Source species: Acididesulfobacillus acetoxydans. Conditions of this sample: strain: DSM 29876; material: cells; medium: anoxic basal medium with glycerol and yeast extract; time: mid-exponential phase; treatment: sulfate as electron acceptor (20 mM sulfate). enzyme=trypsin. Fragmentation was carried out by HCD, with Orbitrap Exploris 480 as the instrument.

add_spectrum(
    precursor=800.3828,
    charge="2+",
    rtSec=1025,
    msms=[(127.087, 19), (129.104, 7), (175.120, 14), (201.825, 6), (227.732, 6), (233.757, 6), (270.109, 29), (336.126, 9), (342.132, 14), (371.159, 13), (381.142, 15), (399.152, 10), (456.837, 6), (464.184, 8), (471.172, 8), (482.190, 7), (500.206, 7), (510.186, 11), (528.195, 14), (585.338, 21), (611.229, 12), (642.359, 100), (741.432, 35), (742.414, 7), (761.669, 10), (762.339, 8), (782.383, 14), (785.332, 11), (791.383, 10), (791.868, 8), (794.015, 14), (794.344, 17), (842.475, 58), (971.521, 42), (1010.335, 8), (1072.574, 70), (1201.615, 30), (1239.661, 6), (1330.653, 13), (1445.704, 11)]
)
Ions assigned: a2 at 127.087 | y1 at 175.120 | b3 at 270.109 | internal-PDE at 342.132 | a4 at 371.159 | b4-H2O at 381.142 | b4 at 399.152 | internal-PDEE at 471.172 | b5-H2O at 510.186 | b5 at 528.195 | y5 at 585.338 | b6-H2O at 611.229 | y6 at 642.359 | y7 at 741.432 | p-H2O++ at 791.383 | p-NH3++ at 791.868 | y8 at 842.475 | y9 at 971.521 | y10 at 1072.574 | y11 at 1201.615 | y12 at 1330.653
Proposed peptides: {"GPDEETETVGPEIAR": "99%"}
Modified residues: none; Elemental formula: C66H106N18O28; Error: +5.4 ppm; Share of listed intensity explained: 77%; Backbone bonds with an ion: 9 of 14; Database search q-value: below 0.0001; Protein: Probable septum site-determining protein MinC (minC, A0A8S0WKK3); Protein positions: 189-203; Taxon: Acididesulfobacillus acetoxydans; Neutral mass: 1598.751 Da; Order not fixed by the main ion series: G1-D3, P11-A14